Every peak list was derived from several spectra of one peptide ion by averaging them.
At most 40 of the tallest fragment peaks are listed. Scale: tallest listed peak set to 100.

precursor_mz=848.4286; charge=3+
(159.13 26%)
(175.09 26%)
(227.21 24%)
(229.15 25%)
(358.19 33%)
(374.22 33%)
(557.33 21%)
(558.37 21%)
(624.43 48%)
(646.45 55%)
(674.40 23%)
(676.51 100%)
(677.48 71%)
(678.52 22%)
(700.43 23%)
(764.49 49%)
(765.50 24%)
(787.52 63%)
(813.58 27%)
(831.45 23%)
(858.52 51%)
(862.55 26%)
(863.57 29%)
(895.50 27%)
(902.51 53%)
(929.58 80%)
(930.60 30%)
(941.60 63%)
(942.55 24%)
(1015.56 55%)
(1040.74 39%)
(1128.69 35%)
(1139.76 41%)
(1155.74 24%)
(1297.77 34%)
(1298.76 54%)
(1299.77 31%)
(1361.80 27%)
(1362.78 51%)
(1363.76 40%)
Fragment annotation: {"y1 +R": 175.09, "y5": 624.43, "y6 +Y": 787.52, "y7 +D": 902.51, "y8 +L": 1015.56, "y9 +L": 1128.69, "b6": 646.45, "b8 +PD": 858.52, "b9 +A": 929.58, "b11 +PE": 1155.74, "b5-H2O or y14-NH3^3": 557.33, "b9 M+1": 930.60}
Best match: RAFSIAPDAPEM(+15.99)LLLDYPSHQR
Probability: 90%
Chemical formula: C113H175N31O34S
Calculated monoisotopic mass: 2542.2638 Da
Cleavages seen: 10 of 21

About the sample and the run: Sample from Zea mays. Fragmentation type: HCD. Low-resolution MS/MS; allow 0.5 m/z on fragment masses.